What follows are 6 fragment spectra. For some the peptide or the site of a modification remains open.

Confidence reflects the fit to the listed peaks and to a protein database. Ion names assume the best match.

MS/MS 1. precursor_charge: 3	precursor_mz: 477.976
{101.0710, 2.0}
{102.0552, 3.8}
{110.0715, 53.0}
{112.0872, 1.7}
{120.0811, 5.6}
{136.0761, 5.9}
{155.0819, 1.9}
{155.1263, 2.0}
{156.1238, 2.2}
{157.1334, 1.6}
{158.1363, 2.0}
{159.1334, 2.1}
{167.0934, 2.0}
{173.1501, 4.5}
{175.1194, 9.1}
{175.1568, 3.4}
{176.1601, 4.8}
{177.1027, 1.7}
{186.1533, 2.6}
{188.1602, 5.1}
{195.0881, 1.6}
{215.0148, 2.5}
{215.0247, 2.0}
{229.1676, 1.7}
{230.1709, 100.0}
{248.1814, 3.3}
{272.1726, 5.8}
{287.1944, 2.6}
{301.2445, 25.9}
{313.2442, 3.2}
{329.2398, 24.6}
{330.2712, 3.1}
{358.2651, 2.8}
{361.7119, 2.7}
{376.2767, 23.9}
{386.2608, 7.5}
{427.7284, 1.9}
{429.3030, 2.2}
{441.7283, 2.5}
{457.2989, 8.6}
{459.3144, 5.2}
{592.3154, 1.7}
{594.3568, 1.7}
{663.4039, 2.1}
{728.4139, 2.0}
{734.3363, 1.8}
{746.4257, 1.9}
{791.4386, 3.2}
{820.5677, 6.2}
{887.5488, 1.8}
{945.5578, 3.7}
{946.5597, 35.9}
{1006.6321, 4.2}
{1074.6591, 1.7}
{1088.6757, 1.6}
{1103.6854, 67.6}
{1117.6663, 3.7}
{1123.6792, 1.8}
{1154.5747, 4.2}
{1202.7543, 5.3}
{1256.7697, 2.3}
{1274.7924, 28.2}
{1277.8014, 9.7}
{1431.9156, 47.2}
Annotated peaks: 376.2767 -> y_1, 820.5677 -> y_3, 1006.6321 -> y_5, 1103.6854 -> y_6, 329.2398 -> b_1, 358.2651 -> y_1-H2O, 301.2445 -> a_1, 1431.9156 -> parent, 728.4139 -> PGESK[+229.1629] internal, 102.0552 -> E immonium, 230.1709 -> whole tag
Proposed peptides:
* [+229.1629]-VPGESK[+229.1629]K[+229.1629] - about even, 45%

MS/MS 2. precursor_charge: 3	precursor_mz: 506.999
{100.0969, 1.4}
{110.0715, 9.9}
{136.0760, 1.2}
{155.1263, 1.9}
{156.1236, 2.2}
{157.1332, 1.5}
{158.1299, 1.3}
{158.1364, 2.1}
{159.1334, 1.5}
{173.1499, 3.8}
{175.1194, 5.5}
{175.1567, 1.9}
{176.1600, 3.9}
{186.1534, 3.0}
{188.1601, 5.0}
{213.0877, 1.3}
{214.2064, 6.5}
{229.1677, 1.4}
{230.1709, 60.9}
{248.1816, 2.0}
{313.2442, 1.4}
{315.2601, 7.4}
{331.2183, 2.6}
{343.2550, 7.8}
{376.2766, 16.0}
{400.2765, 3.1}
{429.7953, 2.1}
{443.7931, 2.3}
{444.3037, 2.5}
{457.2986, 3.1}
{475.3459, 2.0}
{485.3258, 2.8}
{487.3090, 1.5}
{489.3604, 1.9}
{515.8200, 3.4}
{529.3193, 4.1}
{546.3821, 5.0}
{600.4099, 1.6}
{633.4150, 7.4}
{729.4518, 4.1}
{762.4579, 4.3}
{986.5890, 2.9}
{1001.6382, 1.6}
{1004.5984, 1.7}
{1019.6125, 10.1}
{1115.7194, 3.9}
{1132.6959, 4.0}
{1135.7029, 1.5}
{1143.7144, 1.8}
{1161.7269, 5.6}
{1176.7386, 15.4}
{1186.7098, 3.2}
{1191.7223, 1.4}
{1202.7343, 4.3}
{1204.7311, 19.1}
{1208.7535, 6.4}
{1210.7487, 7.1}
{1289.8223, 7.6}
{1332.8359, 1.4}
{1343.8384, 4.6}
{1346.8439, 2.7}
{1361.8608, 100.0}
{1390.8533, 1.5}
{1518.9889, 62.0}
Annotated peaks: 376.2766 -> y_1, 489.3604 -> y_2, 546.3821 -> y_3, 633.4150 -> y_4, 762.4579 -> y_5, 1176.7386 -> y_7, 343.2550 -> b_1, 400.2765 -> b_2, 443.7931 -> b_4++, 487.3090 -> b_5++, 515.8200 -> b_6++, 1143.7144 -> b_7, 315.2601 -> a_1, 1115.7194 -> a_7, 1518.9889 -> parent, 230.1709 -> whole tag
Proposed peptides:
* [+229.1629]-IGK[+229.1629]ESGLK[+229.1629] - almost certain, 99%
Formula: C60[13C]12H126N13[15N]3O18; Residues whose order the peaks leave open: none

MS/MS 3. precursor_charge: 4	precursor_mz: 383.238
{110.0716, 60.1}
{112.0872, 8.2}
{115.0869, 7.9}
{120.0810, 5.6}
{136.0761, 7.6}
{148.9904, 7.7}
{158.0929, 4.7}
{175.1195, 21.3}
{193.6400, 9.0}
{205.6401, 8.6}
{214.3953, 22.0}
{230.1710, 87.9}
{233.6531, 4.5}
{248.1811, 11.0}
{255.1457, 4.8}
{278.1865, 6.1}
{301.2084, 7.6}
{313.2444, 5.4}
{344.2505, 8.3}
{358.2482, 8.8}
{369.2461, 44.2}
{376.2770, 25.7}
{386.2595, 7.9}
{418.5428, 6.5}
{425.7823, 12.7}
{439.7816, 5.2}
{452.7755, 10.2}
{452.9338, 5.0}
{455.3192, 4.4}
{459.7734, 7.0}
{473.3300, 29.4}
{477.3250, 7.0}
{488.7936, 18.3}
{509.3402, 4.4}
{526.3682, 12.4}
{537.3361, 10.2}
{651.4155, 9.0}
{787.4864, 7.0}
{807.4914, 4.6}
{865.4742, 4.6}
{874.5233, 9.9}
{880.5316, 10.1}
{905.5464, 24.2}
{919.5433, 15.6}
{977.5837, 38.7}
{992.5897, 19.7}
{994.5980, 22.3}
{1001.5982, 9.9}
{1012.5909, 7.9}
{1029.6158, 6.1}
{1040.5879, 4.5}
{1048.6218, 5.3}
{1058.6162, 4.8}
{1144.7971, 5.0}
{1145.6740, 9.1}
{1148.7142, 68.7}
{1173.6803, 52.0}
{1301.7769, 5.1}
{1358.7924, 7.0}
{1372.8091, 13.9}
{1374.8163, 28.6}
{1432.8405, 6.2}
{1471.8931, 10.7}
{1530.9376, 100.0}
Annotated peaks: 175.1195 -> y_1, 488.7936 -> y_8++, 537.3361 -> y_9++, 651.4155 -> b_4, 158.0929 -> y_1-NH3, 110.0716 -> H immonium, 112.0872 -> R-NH3 immonium, 230.1710 -> whole tag
Proposed peptides:
* [+229.1629]-NLPPLRAAHRR - about even, 45%

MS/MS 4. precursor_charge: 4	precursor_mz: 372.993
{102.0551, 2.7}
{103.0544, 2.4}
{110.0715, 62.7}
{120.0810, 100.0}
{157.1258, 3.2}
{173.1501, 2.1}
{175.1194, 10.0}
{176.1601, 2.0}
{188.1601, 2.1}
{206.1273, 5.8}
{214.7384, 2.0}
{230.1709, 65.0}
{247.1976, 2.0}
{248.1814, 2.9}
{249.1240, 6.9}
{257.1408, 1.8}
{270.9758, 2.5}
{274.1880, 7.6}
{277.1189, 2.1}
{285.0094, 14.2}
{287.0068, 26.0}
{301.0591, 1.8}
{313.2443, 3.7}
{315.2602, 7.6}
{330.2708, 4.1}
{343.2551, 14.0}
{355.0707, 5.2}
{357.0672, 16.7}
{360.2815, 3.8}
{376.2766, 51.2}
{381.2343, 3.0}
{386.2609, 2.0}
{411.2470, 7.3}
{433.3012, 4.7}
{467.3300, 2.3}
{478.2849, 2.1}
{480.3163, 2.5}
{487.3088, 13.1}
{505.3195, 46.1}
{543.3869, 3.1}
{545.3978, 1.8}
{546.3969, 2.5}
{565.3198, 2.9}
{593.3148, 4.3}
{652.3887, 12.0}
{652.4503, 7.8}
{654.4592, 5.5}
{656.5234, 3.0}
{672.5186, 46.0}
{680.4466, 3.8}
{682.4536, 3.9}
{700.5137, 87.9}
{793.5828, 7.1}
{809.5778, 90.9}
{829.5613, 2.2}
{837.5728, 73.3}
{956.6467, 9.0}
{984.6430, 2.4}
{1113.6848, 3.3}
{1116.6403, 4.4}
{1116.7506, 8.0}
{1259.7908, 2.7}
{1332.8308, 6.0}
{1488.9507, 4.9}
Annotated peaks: none made
Proposed peptides: no reliable match

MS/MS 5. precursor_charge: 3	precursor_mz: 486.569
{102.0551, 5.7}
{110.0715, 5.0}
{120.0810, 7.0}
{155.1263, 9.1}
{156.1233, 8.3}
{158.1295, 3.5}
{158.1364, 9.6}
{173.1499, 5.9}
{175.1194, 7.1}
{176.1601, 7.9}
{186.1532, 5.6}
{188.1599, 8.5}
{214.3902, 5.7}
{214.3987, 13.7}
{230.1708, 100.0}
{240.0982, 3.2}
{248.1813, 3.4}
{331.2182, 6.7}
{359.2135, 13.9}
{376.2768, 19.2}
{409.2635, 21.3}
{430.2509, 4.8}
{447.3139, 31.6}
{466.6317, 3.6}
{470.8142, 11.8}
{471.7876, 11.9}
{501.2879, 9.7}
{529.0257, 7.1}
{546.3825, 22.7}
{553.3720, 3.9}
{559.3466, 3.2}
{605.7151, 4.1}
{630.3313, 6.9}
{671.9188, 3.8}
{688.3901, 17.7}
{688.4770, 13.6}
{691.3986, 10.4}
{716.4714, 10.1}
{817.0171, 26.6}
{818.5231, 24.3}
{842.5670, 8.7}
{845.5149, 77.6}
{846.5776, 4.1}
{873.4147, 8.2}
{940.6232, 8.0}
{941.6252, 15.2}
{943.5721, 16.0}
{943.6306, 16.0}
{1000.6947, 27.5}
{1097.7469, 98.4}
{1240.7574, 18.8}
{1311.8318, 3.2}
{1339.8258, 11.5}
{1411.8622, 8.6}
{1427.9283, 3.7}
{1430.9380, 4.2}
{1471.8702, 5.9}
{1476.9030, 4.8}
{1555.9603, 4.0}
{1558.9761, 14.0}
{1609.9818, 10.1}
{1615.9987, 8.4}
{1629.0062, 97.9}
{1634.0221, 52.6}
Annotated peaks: none made
Proposed peptides: no confident match

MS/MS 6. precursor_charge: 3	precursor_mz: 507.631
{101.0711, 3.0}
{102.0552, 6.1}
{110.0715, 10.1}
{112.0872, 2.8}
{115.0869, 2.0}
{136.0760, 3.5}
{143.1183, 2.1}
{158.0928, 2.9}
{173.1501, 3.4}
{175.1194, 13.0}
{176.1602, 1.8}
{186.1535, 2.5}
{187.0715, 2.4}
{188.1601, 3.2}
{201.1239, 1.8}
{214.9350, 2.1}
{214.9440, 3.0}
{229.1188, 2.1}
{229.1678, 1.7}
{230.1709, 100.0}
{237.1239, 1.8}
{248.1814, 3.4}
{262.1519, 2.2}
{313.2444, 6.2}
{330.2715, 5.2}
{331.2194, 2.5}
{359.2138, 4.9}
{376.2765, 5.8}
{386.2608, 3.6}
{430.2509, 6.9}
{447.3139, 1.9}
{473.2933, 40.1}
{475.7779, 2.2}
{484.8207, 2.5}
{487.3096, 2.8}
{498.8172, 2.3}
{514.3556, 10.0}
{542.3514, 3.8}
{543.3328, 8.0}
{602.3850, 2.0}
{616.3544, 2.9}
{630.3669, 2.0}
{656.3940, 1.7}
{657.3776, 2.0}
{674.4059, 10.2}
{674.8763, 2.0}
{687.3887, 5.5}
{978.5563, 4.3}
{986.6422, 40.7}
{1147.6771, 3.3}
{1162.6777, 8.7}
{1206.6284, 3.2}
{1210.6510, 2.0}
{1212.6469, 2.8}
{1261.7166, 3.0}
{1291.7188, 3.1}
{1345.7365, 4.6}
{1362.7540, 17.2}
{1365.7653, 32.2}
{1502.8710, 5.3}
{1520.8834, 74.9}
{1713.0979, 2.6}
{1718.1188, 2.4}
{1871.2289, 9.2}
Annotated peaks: 175.1194 -> y_1, 978.5563 -> y_8, 1162.6777 -> y_10, 359.2138 -> b_1, 430.2509 -> b_2, 543.3328 -> b_3, 630.3669 -> b_4, 687.3887 -> b_5, 158.0928 -> y_1-NH3, 602.3850 -> y_3-NH3, 331.2194 -> a_1, 1520.8834 -> parent, 102.0552 -> E immonium, 112.0872 -> R-NH3 immonium, 230.1709 -> whole tag
Proposed peptides:
* [+229.1629]-EALSGAGSSK[+229.1629]R - highly likely, 85%
Formula: C58[13C]8H115N17[15N]2O21; Residues whose order the peaks leave open: A6-K10

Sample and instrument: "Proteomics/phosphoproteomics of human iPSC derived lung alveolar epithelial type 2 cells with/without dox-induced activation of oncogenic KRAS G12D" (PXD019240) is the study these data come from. The sample derives from Homo sapiens. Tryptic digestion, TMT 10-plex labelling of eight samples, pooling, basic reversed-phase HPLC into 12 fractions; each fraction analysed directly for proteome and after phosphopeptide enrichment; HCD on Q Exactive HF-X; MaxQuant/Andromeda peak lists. Peptides were generated by digestion with trypsin. Instrument: Q Exactive HF-X. Fragment peaks have been charge-reduced to 1+ wherever their charge could be determined.